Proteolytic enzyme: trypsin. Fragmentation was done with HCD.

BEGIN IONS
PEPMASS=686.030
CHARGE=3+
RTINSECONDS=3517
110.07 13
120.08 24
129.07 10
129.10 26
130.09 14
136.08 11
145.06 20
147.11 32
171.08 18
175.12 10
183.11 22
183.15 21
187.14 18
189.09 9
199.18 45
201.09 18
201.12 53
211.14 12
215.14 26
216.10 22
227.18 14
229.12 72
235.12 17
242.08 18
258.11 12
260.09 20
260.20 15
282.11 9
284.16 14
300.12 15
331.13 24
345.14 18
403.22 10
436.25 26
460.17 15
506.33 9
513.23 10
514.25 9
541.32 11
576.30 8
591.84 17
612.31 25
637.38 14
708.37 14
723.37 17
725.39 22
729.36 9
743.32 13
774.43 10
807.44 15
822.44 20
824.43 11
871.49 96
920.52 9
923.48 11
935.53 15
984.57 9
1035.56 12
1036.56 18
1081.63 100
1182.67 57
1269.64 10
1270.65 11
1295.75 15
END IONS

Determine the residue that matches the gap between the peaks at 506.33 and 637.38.
A difference of 131.05 is observed; it matches methionine (M), residue mass 131.04.

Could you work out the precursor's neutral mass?
2055.068 Da = 3 × (m/z − 1.00728).

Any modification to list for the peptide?
No modification to report.

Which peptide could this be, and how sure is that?
IDSGAESTITPLPHMFVIK
Confidence: firm, 99%
Next best: n/a

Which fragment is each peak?
147.11,y1
260.20,y2
506.33,y4
637.38,y5
774.43,y6
871.49,y7
436.25,y7^2+
984.57,y8
1081.63,y9
541.32,y9^2+
1182.67,y10
591.84,y10^2+
1295.75,y11
229.12,b2
129.10,y1-18
130.09,y1-17
743.32,b8-18
201.12,a2
129.07,int(GA)
145.06,int(SG)
171.08,int(ST-18)
183.15,int(PL-28)
187.14,int(TI-28)
189.09,int(ST)
201.09,int(AE)
211.14,int(PL)
215.14,int(TI)
216.10,int(SGA)
235.12,int(PH)
242.08,int(DSG-18)
258.11,int(GAE)
260.09,int(DSG)
331.13,int(DSGA)
345.14,int(SGAE)
403.22,int(STIT)
513.23,int(PHMF)
576.30,int(PLPHM)
723.37,int(PLPHMF)
110.07,H immonium
120.08,F immonium
Probable co-eluting peptide: LLEDESTSFDIVKEEFR (3+), giving y1 175.12, b2 227.18, y5 708.37, y6 807.44, y7 920.52, y8 1035.56, y10 1269.64